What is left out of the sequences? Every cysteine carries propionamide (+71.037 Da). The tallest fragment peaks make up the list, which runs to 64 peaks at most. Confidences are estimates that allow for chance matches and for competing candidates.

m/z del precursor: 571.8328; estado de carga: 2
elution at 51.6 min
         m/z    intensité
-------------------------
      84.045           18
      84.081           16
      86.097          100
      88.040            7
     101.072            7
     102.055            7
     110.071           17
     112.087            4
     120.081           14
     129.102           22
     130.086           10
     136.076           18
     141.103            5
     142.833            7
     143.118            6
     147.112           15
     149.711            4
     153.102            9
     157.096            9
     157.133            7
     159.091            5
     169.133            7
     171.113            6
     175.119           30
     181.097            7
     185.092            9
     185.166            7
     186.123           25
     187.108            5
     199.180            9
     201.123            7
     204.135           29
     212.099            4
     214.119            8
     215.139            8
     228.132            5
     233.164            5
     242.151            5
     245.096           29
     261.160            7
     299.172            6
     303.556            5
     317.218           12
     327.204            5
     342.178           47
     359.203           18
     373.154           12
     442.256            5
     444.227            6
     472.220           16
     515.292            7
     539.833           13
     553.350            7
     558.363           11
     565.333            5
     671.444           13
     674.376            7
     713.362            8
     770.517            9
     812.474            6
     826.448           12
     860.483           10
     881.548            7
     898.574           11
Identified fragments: imm(Q-NH3) 84.045 | imm(K-NH3) 84.081 | imm(L/I) 86.097 | imm(Q) 101.072 | y1-H2O+ 129.102 | y1-NH3+ 130.086 | y1+ 147.112 | b2-CH4SO+ 181.097 | y2-H2O+ 186.123 | y2-NH3+ 187.108 | y2+ 204.135 | internal-IGA 242.151 | b2+ 245.096 | y3+ 317.218 | b3+ 373.154 | a4+ 444.227 | b4+ 472.220 | parent-CH4SO++ 539.833 | y6+ 558.363 | y7+ 671.444 | b7+ 713.362 | y8+ 770.517 | b8+ 826.448 | y9-NH3+ 881.548 | y9+ 898.574
Suggested sequence: PM(ox)QVIGALIGK
Assignment confidence: 0.95
Modifications: oxidation on M2
Elemental formula: C51H91N13O14S
Calculated monoisotopic mass: 1141.6529 Da
Mass error: -1.6 ppm
Explained intensity: 54%
Backbone bonds with an ion: 8 of 10
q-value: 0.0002
Source protein: COP9 signalosome complex subunit 6 (COPS6, A6QQ21)
Protein positions: 62-72
Species: Bos taurus
Neutral mass: 1141.651 Da
Residues the ladder does not order: P1-M2, G6-A7

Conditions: The sample was sourced from Bos taurus. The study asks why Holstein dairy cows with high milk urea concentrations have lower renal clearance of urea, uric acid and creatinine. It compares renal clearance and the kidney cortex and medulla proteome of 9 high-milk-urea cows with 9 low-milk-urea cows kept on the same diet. Conditions of this sample: strain: German Holstein; material: kidney cortex and medulla; medium: total mixed ration, 15% crude protein. Enzyme used for proteolysis: trypsin. Instrument of acquisition: Q Exactive HF.